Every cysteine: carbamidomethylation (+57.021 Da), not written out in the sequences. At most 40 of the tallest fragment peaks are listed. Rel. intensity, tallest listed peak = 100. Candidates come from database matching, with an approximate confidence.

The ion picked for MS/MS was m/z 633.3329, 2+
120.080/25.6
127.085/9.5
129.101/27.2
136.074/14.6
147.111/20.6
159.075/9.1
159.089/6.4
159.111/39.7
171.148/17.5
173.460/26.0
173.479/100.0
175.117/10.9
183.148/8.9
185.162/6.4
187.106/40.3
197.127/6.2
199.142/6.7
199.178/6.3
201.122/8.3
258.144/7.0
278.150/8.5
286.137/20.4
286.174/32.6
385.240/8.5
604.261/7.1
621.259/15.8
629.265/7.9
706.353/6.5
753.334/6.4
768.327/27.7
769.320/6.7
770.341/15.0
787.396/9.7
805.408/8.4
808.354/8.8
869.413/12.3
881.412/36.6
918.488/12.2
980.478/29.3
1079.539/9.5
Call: SVVVLFNNDMK - 0.99
Monoisotopic mass: 1264.6486 Da
Precursor mass error: +2.1 ppm
Share of listed intensity explained: 50%
Observed mass: 1264.651 Da
Order taken from the database: S1-V2, N7-D9
Fragment assignments: immonium F (120.080), y1-H2O (129.101), y1 (147.111), a2 (159.111), VV-CO internal (171.148), b2 (187.106), VV internal (199.142), y2 (278.150), b3 (286.174), b4 (385.240), y5 (621.259), y6 (768.327), y7 (881.412), y8 (980.478), y9 (1079.539)

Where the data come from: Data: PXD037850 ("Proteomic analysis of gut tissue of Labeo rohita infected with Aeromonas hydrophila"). The biological source of the sample is Labeo rohita. Sample conditions: material: intestine tissue; treatment: vehicle (PBS injection); time: 48 hours post infection. The protease used was trypsin. Acquired on Orbitrap Fusion with HCD.